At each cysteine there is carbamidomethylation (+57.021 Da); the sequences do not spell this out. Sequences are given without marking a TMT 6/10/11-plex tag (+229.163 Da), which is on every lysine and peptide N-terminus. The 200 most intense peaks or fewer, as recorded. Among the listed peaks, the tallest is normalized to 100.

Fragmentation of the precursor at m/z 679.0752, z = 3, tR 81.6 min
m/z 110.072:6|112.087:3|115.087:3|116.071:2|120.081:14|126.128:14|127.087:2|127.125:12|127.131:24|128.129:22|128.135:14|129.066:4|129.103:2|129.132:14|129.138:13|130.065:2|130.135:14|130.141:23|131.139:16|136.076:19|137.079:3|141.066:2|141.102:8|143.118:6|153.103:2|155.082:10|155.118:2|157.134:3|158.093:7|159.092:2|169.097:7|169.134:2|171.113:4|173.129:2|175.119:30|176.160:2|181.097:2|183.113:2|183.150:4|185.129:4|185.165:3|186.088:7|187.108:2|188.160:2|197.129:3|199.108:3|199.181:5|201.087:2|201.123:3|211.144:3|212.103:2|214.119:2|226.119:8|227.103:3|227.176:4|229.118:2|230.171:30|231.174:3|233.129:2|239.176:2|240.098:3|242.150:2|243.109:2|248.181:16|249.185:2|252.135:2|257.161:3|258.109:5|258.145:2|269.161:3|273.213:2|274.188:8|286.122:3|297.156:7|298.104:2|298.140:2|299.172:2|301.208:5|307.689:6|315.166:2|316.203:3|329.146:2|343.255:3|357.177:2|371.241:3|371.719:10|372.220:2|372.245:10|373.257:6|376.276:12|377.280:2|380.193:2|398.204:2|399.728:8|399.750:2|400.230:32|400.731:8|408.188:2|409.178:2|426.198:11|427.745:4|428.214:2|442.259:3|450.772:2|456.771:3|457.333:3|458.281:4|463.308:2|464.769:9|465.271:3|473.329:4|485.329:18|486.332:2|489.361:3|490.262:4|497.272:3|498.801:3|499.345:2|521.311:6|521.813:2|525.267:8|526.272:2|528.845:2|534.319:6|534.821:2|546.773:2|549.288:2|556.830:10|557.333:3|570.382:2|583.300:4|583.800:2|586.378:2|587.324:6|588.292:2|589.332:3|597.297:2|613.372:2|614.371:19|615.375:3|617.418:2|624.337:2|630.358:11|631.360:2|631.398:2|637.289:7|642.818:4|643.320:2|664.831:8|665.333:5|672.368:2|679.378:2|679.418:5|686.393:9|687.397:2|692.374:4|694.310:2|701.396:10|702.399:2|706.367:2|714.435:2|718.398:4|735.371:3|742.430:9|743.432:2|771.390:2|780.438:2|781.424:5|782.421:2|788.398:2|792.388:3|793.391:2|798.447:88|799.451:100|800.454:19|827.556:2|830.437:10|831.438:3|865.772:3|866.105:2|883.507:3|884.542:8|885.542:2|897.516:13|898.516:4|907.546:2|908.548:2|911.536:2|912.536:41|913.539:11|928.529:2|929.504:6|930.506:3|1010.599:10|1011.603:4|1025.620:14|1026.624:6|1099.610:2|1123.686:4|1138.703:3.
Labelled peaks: 175.119 y1 +R, 274.188 y2 +V, 373.257 y3 +V, 630.358 y6 +GAE, 701.396 y7 +A, 798.447 y8 +P, 399.728 y8^2+, 897.516 y9 +V, 1010.599 y10 +L, 1123.686 y11 +L, 301.208 b1 +A, 372.245 b2 +A, 485.329 b3 +I, 614.371 b4 +E, 742.430 b5 +Q, 799.451 b6 +G, 912.536 b7 +L, 1025.620 b8 +L, 1138.703 b9 +L, 158.093 y1-NH3, 257.161 y2-NH3, 780.438 y8-H2O, 781.424 y8-NH3, 273.213 a1, 457.333 a3, 586.378 a4, 714.435 a5, 884.542 a7, 129.066 internal-AG, 141.102 internal-PA-CO, 143.118 internal-GL-CO, 157.134 internal-AI-CO, 169.097 internal-PA, 169.134 internal-VP-CO, 171.113 internal-GL, 185.129 internal-AI, 186.088 internal-QG, 197.129 internal-VP, 199.181 internal-LL-CO, 201.087 internal-AE, 201.123 internal-EV-CO, 226.119 internal-PAG, 227.176 internal-LL, 229.118 internal-EV, 240.098 internal-EQ-H2O, 258.109 internal-EQ, 297.156 internal-PAGA, 299.172 internal-QGL, 329.146 internal-AGAE, 357.177 internal-GAEV, 426.198 internal-PAGAE, 428.214 internal-IEQG, 525.267 internal-PAGAEV, 112.087 imm(R-NH3), 230.171 cleaved tag, 126.128 reporter, 127.125 reporter, 127.131 reporter, 128.129 reporter, 128.135 reporter, 129.132 reporter, 129.138 reporter, 130.135 reporter, 130.141 reporter, 131.139 reporter, 231.174 cleaved tag M+1, 486.332 b3 M+1, 526.272 internal-PAGAEV M+1, 615.375 b4 M+1, 631.360 y6 M+1, 702.399 y7 M+1, 743.432 b5 M+1, 782.421 y8-NH3 M+1, 800.454 b6 M+1, 885.542 a7 M+1, 898.516 y9 M+1, 913.539 b7 M+1, 1011.603 y10 M+1, 1026.624 b8 M+1
Suggested sequence: AAIEQGLLLVPAGAEVVR (prob. 99%)
PTMs: only the fixed ones; Formula: C89[13C]4H160N23[15N]O26; Precursor mass error: -0.1 ppm; Intensity explained: 64%; Bonds covered: 15 of 17; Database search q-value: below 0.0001; Measured neutral mass: 2034.204 Da; Order taken from the database: G13-E15

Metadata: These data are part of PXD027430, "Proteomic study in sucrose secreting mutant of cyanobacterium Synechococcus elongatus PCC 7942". In terms of species, the sample is from Synechococcus elongatus PCC 7942 = FACHB-805. Experimental condition: strain: PCC 7942. The protease used was trypsin. Measured on Q Exactive HF.